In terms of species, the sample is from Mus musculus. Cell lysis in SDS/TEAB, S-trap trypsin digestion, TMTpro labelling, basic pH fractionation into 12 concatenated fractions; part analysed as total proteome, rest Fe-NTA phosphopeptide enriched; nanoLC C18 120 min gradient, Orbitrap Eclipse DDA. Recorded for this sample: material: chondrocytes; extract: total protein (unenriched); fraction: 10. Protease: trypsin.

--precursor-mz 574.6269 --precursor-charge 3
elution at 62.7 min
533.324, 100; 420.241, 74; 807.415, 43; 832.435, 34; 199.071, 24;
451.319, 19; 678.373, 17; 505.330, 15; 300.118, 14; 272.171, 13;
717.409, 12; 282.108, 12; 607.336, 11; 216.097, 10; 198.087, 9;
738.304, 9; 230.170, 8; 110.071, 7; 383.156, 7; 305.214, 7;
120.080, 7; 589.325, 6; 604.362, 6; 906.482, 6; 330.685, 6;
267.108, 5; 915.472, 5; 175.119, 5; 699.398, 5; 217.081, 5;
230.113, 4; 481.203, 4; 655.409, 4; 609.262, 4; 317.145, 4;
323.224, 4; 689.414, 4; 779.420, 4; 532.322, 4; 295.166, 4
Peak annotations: 451.32: y1 +K[TMTpro], 655.41: y3 +GF, 267.11: b2 +HE, 481.20: b4 +VD, 609.26: b5 +Q, 738.30: b6 +E, 110.07: immonium H, 120.08: immonium F, 305.21: tag ion
Peptide candidates:
#1 HEVDQELTDGFK[TMTpro] 90%
PTMs: a TMTpro tag on K12 | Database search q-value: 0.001 | Protein match: Torsin-1A-interacting protein 1 (Tor1aip1, Q921T2) | Residues: 471-482 | Neutral mass: 1720.859 Da | Order not shown by the fragments: H1-E2, V3-D4, L7-D9, G10-F11